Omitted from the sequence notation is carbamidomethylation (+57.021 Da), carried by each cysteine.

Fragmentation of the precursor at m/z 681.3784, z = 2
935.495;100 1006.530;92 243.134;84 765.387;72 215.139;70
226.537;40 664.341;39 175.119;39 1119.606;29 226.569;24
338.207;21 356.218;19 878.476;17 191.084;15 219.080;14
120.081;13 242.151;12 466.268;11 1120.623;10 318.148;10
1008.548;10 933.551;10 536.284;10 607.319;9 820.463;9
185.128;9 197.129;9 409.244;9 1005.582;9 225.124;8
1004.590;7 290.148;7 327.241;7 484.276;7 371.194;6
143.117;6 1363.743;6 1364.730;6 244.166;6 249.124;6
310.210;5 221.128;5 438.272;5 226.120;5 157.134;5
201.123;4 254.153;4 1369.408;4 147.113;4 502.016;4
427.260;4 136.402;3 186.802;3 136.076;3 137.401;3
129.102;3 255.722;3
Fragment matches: y1 (175.119), y2 (290.148), y4 (536.284), y5 (607.319), y6 (664.341), y7 (765.387), y8 (878.476), y9 (935.495), y10 (1006.530), y11 (1119.606), b2 (243.134), b3 (356.218), b5 (484.276), b2-H2O (225.124), b3-H2O (338.207), b4-H2O (409.244), b5-H2O (466.268), a2 (215.139), internal LA-CO (157.134), internal LA (185.128), internal LAG (242.151), imm F (120.081)
Candidate: ELLAGLTGAFVDR, 0.99
Chemical formula: C61H100N16O19 | From protein: CipC protein (FOMPIDRAFT_49484, S8G0A2) | Measured neutral mass: 1360.742 Da | Order taken from the database: E1-L2, F10-V11

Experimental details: Organism: Fomitopsis pinicola. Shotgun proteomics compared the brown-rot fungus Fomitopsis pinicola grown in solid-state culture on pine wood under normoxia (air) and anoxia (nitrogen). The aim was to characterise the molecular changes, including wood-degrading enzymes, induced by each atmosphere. Peptides were produced with trypsin as the protease. Acquisition instrument: Orbitrap Exploris 480.